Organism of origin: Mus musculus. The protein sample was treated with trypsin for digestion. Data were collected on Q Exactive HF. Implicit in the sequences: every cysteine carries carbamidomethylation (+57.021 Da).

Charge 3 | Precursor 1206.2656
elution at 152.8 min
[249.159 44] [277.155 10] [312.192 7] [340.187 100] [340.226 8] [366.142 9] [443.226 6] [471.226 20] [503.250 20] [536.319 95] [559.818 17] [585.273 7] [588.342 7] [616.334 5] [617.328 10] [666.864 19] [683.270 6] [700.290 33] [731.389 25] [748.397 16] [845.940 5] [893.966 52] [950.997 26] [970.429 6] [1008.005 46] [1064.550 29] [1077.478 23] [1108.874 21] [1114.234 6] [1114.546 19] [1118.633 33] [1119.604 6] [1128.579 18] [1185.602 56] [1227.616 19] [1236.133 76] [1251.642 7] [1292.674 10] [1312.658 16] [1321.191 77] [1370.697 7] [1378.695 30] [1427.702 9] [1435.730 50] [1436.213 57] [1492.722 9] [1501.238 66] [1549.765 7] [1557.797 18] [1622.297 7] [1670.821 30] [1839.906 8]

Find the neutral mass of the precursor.
The expression (m/z − 1.00728) × 3 evaluates to 3615.775 Da.

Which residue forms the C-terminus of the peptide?
Arginine [R].

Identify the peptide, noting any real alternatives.
YLPEIMNDGLTNQINNPEVEVDITRPDTFIR (confidence 0.99)

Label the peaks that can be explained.
y4 536.32; y6 748.40; y9 1118.63; y9(2+) 559.82; y10(2+) 617.33; y11(2+) 666.86; y12(2+) 731.39; y15(2+) 893.97; y16(2+) 951.00; y17(2+) 1008.01; y18(2+) 1064.55; y19(2+) 1128.58; y20(2+) 1185.60; y21(2+) 1236.13; y22(2+) 1292.67; y23(2+) 1321.19; y24(2+) 1378.70; y25(2+) 1435.73; y26(2+) 1501.24; y27(2+) 1557.80; y28(2+) 1622.30; y29(2+) 1670.82; b2 277.16; b4 503.25; b5 616.33; y21-NH3(2+) 1227.62; y23-NH3(2+) 1312.66; y26-NH3(2+) 1492.72; a2 249.16; a5 588.34; internal-LPE 340.19; internal-PEIM 471.23; internal-PEIMN 585.27

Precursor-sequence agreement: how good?
Computed m/z 1206.2699, giving -3.6 ppm error.

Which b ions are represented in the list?
b2, b4 and b5.

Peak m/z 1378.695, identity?
m/z: 1378.695 | Ion: y24(2+) | Description: the last 24 residues (DGLTNQINNPEVEVDITRPDTFIR), charge 2+

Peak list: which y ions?
y4, y6, y9, y10, y11, y12, y15, y16, y17, y18, y19, y20, y21, y22, y23, y24, y25, y26, y27, y28 and y29.